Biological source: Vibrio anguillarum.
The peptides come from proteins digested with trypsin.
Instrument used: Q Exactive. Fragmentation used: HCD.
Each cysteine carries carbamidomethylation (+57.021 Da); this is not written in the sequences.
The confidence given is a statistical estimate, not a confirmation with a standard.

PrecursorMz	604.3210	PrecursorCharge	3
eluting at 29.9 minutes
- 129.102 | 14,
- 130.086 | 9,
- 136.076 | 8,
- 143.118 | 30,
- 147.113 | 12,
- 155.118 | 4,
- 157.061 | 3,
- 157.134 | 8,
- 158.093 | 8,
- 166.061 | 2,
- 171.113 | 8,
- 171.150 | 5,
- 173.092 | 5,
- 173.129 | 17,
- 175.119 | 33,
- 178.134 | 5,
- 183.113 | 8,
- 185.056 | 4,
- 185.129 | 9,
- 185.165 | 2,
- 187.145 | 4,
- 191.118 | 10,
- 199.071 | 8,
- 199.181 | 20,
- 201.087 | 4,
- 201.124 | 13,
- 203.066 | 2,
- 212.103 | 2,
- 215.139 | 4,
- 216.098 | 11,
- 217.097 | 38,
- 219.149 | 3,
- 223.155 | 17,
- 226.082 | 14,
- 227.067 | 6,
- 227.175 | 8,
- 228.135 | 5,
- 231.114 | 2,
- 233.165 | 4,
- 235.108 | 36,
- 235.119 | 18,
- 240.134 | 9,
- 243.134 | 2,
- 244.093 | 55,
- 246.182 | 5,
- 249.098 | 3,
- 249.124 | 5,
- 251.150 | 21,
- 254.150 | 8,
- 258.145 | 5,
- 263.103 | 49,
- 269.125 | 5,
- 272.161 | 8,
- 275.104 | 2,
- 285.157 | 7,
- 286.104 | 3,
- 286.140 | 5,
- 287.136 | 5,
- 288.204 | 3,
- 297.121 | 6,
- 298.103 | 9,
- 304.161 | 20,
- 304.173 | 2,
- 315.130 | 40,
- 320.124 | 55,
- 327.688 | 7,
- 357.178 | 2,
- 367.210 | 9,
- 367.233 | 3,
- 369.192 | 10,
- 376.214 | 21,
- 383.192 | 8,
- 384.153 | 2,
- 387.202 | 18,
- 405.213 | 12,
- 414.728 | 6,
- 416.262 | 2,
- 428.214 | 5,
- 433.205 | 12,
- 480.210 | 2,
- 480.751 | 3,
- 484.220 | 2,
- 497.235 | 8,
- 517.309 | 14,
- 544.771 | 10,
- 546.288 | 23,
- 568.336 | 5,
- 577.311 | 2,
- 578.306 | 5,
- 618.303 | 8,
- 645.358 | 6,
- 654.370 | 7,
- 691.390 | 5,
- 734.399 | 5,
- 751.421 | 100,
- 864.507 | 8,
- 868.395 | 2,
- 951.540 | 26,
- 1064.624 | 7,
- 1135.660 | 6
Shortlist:
  FDGINEALSIPHTQLR: 99%
Calculated monoisotopic mass: 1809.9373 Da
Precursor mass error: +2.1 ppm
Cleavages seen: 13 of 15
Source protein: Formate-dependent phosphoribosylglycinamide formyltransferase (purT, A0AAW4AGD6)
Protein positions: 335-350
Precursor neutral mass: 1809.941 Da
What each peak is: 175.119 = y(1), 288.204 = y(2), 416.262 = y(3), 517.309 = y(4), 654.370 = y(5), 327.688 = y(5)^2+, 751.421 = y(6), 376.214 = y(6)^2+, 864.507 = y(7), 951.540 = y(8), 1064.624 = y(9), 1135.660 = y(10), 568.336 = y(10)^2+, 263.103 = b(2), 320.124 = b(3), 433.205 = b(4), 158.093 = y(1)-NH3, 734.399 = y(6)-NH3, 367.210 = y(6)-H2O^2+, 235.108 = a(2), 405.213 = a(4), 254.150 = int. ALS-H2O, 272.161 = int. ALS, 285.157 = int. GIN, 286.140 = int. DGI, 297.121 = int. NEA-H2O, 315.130 = int. NEA, 357.178 = int. INE, 428.214 = int. INEA, 577.311 = int. PHTQL